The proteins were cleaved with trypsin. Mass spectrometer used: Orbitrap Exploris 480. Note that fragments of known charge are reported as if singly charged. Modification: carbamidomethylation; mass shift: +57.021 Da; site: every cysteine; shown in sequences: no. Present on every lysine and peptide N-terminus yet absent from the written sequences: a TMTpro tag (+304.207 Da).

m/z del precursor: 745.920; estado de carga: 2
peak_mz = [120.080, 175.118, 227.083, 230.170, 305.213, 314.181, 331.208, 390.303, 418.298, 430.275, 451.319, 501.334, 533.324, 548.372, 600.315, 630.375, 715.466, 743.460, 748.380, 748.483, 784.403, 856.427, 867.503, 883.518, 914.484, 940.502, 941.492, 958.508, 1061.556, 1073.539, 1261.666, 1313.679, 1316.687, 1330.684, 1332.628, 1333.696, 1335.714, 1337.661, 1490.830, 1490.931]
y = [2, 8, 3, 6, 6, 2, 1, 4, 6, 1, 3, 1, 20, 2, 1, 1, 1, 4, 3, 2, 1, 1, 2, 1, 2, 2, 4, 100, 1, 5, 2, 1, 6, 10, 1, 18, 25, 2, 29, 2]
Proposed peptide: IDPIGTCVGVR
Confidence: near certain, 99%
Calculated monoisotopic mass: 1489.8247 Da; Share of listed intensity explained: 69%; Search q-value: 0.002
What each peak is: 958.508 -> y9; 1490.830 -> parent; 533.324 -> b2; 175.118 -> y1; 305.213 -> cleaved tag; 418.298 -> b1; 1073.539 -> y10; 390.303 -> a1; 743.460 -> b4; 941.492 -> y9-NH3; 748.380 -> y7; 940.502 -> y9-H2O; 314.181 -> y3-NH3; 630.375 -> b3; 715.466 -> a4; 1061.556 -> b7; 883.518 -> b6-H2O; 331.208 -> y3; 430.275 -> y4